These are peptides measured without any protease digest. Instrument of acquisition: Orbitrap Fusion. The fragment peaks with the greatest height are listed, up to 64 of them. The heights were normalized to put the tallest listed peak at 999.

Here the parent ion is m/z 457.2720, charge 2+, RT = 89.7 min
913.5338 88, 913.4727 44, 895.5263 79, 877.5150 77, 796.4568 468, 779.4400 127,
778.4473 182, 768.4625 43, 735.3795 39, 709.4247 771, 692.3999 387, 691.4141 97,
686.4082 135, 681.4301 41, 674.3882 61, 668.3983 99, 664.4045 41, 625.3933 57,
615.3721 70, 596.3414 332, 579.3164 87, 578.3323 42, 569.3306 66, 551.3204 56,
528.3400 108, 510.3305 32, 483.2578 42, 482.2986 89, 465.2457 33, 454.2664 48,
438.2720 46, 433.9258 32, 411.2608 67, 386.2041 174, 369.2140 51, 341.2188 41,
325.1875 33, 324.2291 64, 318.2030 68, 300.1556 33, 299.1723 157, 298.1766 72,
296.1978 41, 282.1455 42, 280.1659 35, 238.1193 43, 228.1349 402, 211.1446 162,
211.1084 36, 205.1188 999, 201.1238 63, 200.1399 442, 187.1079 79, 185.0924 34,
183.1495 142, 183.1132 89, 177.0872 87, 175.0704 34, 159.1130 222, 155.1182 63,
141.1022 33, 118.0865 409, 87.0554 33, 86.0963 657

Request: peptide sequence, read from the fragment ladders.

Neutral mass 912.529 Da (precursor m/z 457.2720, 2+).

y ions read from the C-terminal end; the starting point is water plus a proton (19.018):
y1 118.0865: +99.0687 = V
y2 205.1188: +87.0323 = S
y3 318.2030: +113.0842 = L/I
y5 528.3400: +210.1370 = a gap that could be L/I + P
y6 615.3721: +87.0321 = S
y7 686.4082: +71.0361 = A
Last y ion to MH+: 227.13 = a gap that could be A + R, or L/I + N, or Q + V

In the b series, reading runs from the N-terminus and begins at a proton (1.007):
b2 228.1349: +227.1276 = a gap that could be A + R, or L/I + N, or Q + V
b3 299.1723: +71.0374 = A
b4 386.2041: +87.0318 = S
b5 483.2578: +97.0537 = P
b6 596.3414: +113.0836 = L/I
b7 709.4247: +113.0833 = L/I
b8 796.4568: +87.0321 = S
Taking water and the last b ion from MH+ leaves 99.07 = V

So far the sequence reads <227.1276>ASPLLSV, with masses in place of the unread parts. L stands for leucine or isoleucine, which have the same mass.

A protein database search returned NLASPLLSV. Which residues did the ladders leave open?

NL weighs 227.127, for the gap of 227.1276.
Its calculated mass is 912.528 Da, and the precursor gives 912.529.

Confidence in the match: 0.99
Ions assigned: y1 118.09, y2 205.12, y3 318.20, y5 528.34, y6 615.37, y7 686.41, b2 228.13, b3 299.17, b4 386.20, b5 483.26, b6 596.34, b7 709.42, b8 796.46, y2-H2O 187.11, y5-H2O 510.33, y7-H2O 668.40, b2-NH3 211.11, b3-NH3 282.15, b5-H2O 465.25, b6-H2O 578.33, b6-NH3 579.32, b7-H2O 691.41, b7-NH3 692.40, b8-H2O 778.45, a1 87.06, a2 200.14, a7 681.43, a8 768.46, p 913.53, LS-H2O internal 183.11, PL-CO internal 183.15, SP internal 185.09, LS internal 201.12, PL internal 211.14, SPL-H2O internal 280.17, SPL internal 298.18, PLL internal 324.23, LASP internal 369.21, SPLL internal 411.26, L/I immonium 86.10